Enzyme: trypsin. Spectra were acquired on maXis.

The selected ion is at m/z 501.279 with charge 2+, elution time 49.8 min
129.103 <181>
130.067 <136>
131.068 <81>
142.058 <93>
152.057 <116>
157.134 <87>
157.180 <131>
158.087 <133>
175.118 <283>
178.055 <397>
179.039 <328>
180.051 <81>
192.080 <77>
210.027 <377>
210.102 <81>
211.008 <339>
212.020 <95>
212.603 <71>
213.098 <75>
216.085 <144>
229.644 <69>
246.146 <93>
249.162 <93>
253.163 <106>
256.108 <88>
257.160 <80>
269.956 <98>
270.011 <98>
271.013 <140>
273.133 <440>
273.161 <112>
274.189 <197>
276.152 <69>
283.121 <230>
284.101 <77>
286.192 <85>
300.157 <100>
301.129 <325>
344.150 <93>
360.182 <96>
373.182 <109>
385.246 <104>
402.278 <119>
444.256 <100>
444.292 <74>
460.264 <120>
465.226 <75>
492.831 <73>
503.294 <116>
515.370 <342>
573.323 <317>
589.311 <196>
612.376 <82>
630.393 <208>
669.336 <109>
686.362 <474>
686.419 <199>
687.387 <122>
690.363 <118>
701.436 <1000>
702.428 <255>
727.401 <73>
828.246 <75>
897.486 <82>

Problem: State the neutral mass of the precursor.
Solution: 1000.543 Da, from (m/z − 1.00728) × 2.

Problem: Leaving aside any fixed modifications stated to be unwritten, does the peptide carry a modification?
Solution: No, none.

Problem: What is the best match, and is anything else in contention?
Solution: NWADLVKR (almost certain)

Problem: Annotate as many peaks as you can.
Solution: 175.118 y1, 273.133 a2, 283.121 b2-H2O, 284.101 b2-NH3, 286.192 y2-NH3, 301.129 b2, 402.278 y3, 444.256 y7++, 515.370 y4, 612.376 y5-H2O, 630.393 y5, 701.436 y6

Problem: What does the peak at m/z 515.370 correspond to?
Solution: m/z 515.370 represents y4, namely the last 4 residues (LVKR), charge 1+.

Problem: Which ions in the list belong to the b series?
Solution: b2.

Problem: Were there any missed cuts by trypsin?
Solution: Yes: after K7 (1 in all).

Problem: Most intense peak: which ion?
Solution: That peak, m/z 701.436, is y6: the last 6 residues (ADLVKR), charge 1+.